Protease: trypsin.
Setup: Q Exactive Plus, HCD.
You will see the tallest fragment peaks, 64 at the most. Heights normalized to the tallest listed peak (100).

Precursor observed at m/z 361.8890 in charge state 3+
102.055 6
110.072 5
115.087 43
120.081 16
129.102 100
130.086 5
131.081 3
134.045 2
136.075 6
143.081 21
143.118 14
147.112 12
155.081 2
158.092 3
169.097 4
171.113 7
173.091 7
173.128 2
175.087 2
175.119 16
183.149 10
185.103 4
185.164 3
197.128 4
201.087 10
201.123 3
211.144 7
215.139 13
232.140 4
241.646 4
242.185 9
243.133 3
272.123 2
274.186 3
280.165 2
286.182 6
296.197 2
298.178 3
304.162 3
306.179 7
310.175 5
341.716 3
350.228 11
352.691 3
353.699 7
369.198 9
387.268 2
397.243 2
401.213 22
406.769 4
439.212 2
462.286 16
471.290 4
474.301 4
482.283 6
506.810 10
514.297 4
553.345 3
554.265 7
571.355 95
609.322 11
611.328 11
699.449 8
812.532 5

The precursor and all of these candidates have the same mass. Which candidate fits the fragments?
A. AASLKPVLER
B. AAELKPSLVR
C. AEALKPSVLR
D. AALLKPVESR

B - AAELKPSLVR.

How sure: very high, 99%
What each peak is: 102.06: immonium E | 115.09: a2 | 143.08: b2 | 158.09: y1-NH3 | 173.09: int AE-CO | 173.13: int SL-CO | 175.12: y1 | 201.09: int AE | 201.12: int SL | 215.14: int EL-CO | 242.19: int LK | 243.13: int EL | 272.12: b3 | 274.19: y2 | 286.18: y5 2+ | 341.72: y6-NH3 2+ | 350.23: y6 2+ | 387.27: y3 | 397.24: int PSLV | 406.77: y7 2+ | 462.29: y8-H2O 2+ | 471.29: y8 2+ | 474.30: y4 | 506.81: y9 2+ | 553.35: y5-H2O | 571.36: y5 | 699.45: y6 | 812.53: y7